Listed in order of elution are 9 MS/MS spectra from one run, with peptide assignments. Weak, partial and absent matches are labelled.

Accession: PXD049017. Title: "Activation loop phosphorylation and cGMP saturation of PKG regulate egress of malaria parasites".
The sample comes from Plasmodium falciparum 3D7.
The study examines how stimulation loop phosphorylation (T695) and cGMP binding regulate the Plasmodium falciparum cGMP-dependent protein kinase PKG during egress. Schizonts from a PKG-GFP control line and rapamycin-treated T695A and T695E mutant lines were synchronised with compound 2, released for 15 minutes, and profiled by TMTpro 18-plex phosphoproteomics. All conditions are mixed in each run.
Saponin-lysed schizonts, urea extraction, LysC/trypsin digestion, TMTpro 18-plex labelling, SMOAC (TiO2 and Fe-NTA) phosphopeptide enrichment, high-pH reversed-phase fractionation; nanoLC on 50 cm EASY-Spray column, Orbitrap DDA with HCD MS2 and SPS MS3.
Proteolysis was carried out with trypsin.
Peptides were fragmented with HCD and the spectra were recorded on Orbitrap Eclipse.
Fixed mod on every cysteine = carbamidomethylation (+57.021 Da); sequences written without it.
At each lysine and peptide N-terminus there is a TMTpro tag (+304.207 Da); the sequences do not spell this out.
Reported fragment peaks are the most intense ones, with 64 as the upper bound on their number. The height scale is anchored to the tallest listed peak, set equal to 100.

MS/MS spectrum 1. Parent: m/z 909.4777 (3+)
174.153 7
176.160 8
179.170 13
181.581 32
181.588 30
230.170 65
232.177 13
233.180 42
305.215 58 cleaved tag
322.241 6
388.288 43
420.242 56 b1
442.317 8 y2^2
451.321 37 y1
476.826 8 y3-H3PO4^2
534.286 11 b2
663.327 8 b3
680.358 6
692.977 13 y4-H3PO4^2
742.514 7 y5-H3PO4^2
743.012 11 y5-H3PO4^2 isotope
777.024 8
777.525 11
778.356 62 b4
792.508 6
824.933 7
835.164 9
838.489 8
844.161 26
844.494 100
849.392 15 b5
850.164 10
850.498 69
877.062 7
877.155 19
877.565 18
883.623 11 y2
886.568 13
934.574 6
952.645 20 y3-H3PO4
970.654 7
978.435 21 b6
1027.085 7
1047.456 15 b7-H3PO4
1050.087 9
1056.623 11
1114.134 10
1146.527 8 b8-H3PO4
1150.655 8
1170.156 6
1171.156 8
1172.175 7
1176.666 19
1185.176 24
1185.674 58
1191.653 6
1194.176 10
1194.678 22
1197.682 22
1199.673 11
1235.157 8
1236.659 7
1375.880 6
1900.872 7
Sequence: DNEDAES[+79.9663]VKS[+79.9663]KK
Match probability: 0.99
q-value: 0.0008

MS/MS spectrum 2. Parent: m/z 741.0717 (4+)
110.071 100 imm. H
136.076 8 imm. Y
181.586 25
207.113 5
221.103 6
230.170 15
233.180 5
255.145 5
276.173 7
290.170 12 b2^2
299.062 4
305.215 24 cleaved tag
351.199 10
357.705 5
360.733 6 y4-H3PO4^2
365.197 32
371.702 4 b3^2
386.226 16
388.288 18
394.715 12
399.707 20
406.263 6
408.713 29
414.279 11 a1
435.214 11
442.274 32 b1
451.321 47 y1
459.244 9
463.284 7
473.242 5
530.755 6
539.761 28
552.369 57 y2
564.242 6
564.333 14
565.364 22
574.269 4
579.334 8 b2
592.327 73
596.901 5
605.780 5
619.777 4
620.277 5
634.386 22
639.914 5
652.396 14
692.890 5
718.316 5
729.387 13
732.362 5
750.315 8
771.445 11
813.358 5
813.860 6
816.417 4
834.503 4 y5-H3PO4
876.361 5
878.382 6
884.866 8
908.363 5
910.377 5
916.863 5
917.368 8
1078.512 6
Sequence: HHYSNM[+15.9949]YHDS[+79.9663]DELNS[+79.9663]VTK
Match probability: 0.45
Alternatives: HHYSNM[+15.9949]Y[+79.9663]HDSDELNS[+79.9663]VTK [0.25]; HHYS[+79.9663]NM[+15.9949]YHDSDELNS[+79.9663]VTK [0.10]; something unlisted [0.20]
The doubt is over which residue is modified.

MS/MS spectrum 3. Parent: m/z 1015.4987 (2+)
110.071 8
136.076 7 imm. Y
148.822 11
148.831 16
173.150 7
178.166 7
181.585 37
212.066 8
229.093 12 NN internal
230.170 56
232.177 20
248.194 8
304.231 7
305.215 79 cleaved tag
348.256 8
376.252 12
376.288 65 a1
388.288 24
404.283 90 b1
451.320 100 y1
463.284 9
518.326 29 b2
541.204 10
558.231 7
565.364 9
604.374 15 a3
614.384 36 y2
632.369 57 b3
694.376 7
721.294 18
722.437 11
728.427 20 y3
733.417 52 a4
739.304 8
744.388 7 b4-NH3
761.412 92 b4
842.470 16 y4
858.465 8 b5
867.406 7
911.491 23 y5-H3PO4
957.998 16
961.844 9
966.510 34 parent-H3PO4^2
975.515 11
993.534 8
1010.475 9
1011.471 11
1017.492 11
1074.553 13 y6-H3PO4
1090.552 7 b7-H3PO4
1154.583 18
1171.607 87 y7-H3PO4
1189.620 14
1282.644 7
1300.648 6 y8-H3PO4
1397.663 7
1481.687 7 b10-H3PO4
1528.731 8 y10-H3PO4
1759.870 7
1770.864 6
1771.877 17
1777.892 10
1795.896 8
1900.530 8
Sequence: VNNEPYS[+79.9663]NNYK
Match probability: 0.99
Protein match: MATH and LRR domain-containing protein PFE0570w (PFE0570w, Q8I3Z1) | Location: 9056-9066

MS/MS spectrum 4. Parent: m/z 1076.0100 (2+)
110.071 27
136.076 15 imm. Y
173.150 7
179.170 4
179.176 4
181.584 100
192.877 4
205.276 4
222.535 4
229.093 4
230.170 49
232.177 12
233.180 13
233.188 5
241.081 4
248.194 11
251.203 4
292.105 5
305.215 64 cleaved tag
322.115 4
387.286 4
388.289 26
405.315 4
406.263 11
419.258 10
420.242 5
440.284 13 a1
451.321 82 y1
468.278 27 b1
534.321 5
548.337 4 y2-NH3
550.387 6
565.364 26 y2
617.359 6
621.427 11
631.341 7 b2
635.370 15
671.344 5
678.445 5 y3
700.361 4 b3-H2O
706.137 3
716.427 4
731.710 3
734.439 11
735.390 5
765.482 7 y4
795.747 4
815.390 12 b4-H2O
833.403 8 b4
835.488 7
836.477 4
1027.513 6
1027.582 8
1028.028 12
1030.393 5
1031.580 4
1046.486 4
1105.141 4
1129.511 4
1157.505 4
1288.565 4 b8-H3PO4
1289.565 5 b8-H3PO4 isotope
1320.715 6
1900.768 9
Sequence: YYSDEET[+79.9663]NSLNK
Match probability: 0.75
Alternatives: YYS[+79.9663]DEETNSLNK [0.25]
The doubt is over which residue is modified.
Protein match: Uncharacterized protein (PF3D7_1134300, Q8II21) | Location: 1889-1900

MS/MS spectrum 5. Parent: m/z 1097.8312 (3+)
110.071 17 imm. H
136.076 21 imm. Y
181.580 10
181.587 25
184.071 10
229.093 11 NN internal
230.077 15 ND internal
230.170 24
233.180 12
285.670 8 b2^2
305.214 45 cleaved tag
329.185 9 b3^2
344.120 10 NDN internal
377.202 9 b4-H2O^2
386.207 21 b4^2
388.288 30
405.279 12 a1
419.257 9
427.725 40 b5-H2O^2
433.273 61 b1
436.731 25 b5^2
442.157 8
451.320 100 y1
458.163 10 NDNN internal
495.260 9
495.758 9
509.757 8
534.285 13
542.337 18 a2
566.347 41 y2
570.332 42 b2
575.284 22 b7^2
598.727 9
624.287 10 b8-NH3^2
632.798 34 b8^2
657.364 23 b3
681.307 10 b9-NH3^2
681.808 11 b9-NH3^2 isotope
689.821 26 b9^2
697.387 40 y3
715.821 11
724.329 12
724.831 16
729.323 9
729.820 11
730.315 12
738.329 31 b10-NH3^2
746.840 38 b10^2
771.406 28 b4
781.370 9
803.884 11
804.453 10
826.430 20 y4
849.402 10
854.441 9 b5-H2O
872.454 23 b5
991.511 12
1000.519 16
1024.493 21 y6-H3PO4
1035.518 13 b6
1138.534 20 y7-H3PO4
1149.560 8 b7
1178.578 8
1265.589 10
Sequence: QHSNTYNDNNIYSSLNS[+79.9663]EEMDK
Match probability: 0.95
Protein match: Uncharacterized protein (PF3D7_1313800, C0H5B3) | Location: 2388-2409

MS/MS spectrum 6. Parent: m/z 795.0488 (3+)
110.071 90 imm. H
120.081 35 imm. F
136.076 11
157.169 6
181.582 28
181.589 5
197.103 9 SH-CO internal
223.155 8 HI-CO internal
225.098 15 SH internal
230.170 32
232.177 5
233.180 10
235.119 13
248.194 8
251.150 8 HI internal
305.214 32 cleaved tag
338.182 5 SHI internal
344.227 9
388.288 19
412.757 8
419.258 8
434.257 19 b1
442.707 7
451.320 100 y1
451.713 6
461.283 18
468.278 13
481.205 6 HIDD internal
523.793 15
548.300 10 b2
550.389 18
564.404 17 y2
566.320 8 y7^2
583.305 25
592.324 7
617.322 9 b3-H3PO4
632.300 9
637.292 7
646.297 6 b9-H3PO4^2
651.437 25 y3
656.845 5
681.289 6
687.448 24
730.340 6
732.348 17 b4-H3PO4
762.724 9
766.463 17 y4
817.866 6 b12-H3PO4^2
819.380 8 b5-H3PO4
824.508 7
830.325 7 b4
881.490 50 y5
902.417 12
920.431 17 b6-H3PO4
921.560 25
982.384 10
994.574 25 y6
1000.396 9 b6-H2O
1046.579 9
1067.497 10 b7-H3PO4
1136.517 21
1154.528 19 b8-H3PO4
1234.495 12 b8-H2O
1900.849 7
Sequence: ENS[+79.9663]DSTFSHIDDSIK
Match probability: 0.95
Protein match: C2 domain-containing protein (PF3D7_1243900, Q8I4Z1) | Location: 1754-1768

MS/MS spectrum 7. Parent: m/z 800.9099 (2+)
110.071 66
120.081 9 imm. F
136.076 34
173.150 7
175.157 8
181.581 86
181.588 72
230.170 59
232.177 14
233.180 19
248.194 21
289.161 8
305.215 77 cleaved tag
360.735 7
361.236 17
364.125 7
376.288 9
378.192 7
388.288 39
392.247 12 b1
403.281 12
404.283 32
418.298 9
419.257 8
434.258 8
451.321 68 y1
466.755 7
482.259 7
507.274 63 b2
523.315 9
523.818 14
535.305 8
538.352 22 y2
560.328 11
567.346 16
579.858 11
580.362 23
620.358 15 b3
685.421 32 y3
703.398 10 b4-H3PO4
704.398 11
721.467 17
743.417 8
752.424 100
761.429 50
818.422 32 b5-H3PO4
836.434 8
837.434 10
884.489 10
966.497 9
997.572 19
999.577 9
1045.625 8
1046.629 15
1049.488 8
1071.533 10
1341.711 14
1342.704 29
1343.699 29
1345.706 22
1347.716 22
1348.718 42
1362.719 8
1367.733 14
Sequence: SDLT[+79.9663]DFSK
Match probability: 0.99
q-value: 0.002

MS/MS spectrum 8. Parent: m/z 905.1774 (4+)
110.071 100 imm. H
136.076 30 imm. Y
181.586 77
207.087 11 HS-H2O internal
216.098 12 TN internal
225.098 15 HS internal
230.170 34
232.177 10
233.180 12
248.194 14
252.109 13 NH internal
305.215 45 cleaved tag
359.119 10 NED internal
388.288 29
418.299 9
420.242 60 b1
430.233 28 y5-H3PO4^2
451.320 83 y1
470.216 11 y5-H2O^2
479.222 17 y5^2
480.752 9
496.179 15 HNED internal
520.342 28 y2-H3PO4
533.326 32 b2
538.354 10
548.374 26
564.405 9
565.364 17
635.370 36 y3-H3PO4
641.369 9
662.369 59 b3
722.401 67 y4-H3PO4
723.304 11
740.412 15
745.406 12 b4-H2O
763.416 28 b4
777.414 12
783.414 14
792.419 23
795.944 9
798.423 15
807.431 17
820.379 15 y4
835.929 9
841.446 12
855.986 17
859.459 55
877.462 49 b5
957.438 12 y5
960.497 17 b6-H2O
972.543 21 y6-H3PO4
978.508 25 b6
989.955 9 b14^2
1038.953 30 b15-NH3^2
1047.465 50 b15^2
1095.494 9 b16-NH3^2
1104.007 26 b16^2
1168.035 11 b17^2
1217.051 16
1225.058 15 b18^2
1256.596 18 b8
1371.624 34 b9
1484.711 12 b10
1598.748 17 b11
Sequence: DIETNTYDDINHNEDIQNVIHSDS[+79.9663]K
Match probability: 0.95
Protein match: Merozoite organizing protein (PF3D7_0917000, Q8I2Y3) | Location: 1635-1659

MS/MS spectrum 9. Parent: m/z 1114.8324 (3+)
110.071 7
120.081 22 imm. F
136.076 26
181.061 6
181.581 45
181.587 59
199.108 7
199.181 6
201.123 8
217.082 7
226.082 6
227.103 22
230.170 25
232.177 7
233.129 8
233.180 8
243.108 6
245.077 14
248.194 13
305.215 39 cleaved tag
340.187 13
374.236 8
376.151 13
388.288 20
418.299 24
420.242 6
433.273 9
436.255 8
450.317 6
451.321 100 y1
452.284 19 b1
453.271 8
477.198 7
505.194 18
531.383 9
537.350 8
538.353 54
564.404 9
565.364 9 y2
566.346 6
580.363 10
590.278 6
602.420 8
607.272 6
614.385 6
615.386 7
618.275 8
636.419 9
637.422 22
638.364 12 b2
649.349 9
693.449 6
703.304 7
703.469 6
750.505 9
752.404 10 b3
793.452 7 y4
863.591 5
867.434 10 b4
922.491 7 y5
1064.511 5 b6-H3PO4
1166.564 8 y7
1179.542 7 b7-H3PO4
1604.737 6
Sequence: FWNDS[+79.9663]QDENVTDDILDEENNNK
Match probability: 0.98
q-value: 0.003 | Protein match: Phosphatidylinositol transfer protein, putative (PF3D7_1351000, Q8IDI9) | Location: 266-287